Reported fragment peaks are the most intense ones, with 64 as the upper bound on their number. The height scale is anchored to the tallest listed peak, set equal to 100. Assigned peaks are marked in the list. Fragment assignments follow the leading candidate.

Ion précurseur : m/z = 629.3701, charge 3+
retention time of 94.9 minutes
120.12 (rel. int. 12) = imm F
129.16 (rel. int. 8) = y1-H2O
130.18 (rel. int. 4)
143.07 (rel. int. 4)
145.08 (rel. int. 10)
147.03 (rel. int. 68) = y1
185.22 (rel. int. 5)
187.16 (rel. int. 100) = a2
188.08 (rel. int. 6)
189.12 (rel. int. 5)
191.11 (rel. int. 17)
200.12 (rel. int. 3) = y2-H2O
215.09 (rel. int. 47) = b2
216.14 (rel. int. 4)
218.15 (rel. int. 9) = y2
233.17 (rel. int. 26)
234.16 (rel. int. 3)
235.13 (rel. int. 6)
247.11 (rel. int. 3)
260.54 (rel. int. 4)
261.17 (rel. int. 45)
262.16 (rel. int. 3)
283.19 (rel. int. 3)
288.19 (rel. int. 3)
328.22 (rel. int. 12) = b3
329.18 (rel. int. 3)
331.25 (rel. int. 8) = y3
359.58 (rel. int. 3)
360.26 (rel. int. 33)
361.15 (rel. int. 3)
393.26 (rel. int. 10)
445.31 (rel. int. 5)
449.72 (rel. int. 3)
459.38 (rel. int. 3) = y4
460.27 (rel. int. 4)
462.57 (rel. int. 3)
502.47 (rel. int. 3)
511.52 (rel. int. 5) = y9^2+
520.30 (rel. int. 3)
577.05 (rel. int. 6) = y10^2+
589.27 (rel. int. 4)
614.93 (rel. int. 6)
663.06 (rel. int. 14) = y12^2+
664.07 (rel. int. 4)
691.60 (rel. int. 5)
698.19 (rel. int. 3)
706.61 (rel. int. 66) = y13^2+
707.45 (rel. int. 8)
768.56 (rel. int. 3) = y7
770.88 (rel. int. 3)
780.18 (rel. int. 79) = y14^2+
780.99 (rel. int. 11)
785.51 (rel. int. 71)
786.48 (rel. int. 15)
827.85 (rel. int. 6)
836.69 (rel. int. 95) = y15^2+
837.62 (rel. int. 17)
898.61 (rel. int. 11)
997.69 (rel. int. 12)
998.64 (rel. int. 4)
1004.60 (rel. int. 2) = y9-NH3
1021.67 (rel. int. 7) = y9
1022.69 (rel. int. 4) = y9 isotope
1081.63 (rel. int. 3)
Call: TLLFSATMPRPIVQLAK (99%)
Share of listed intensity explained: 58%
Cleavages seen: 11 of 16
Precursor neutral mass: 1885.088 Da

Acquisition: Species in the dataset: Rhizobium sp. Leaf68 and Sphingomonas sp. Leaf257. The enzyme used for digestion was trypsin. Instrument used: Orbitrap Fusion. Fragmentation used: HCD. Low-resolution MS/MS; allow 0.5 m/z on fragment masses.